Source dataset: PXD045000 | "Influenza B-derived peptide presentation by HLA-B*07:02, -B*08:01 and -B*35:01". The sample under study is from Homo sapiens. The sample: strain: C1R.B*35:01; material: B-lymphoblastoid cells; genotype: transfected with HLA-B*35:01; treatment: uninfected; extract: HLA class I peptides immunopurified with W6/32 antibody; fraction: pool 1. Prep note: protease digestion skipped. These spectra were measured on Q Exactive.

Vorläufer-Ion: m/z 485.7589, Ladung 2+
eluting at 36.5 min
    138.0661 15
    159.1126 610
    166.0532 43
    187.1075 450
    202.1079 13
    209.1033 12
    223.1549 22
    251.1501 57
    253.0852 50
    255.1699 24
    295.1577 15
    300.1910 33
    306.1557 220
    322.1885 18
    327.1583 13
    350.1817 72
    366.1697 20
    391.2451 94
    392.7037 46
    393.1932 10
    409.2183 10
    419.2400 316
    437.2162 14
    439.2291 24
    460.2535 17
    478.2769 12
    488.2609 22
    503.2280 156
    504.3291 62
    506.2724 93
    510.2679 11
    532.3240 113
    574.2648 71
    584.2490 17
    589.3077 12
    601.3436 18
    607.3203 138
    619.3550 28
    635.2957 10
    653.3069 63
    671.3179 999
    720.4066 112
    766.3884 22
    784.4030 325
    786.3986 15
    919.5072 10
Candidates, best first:
#1 SVLPAHISM[Oxidation] [near certain, 99%]
Calculated monoisotopic mass: 969.4954 Da; Intensity explained: 87%; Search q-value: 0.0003; Species: Homo sapiens; Order taken from the database: S1-V2
Identified fragments:
a2 159.11
y1 166.05
b2 187.11
internal AH 209.10
internal HI-CO 223.15
internal HI 251.15
y2 253.09
b3 300.19
internal PAH 306.16
internal AHI 322.19
y6-H2O++ 327.16
y3 366.17
y7++ 392.70
internal AHIS 409.22
internal LPAH 419.24
y4-CH4SO 439.23
y4 503.23
internal PAHIS 506.27
y5-CH4SO 510.27
y5 574.26
y6-CH4SO 607.32
y6-H2O 653.31
y6 671.32
y7-CH4SO 720.41
y7-H2O 766.39
y7 784.40